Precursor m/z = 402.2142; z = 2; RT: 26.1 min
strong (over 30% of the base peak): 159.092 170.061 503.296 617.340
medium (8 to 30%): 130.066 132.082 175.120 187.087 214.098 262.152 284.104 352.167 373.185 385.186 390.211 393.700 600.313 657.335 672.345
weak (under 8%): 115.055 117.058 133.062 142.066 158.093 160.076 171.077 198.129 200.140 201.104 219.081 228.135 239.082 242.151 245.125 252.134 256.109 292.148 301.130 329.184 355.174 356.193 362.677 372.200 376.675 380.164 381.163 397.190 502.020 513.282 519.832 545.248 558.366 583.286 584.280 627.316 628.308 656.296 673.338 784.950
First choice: WNLQSR [0.99]
Precursor mass error: +6.5 ppm | Explained intensity: 63% | Bonds covered: 5 of 5 | From protein: Protein BCAP (ODF2L, Q9ULJ1) | Location: 217-222 | Taxon: Homo sapiens | Precursor neutral mass: 802.414 Da | Order not fixed by the main ion series: none
What each peak is:
158.09 y1-NH3
159.09 Imm-W
175.12 y1
200.14 internal NL-CO
228.14 internal NL
242.15 internal LQ
245.13 y2-NH3
262.15 y2
284.10 b2-NH3
301.13 b2
329.18 internal LQS
356.19 internal NLQ
372.20 y3-H2O
373.19 y3-NH3
390.21 y3
393.70 p-NH3^2
397.19 b3-NH3
503.30 y4
600.31 y5-NH3
617.34 y5

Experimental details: Species of origin: Homo sapiens. Peptides were generated by digestion with trypsin. Fragmentation type: HCD.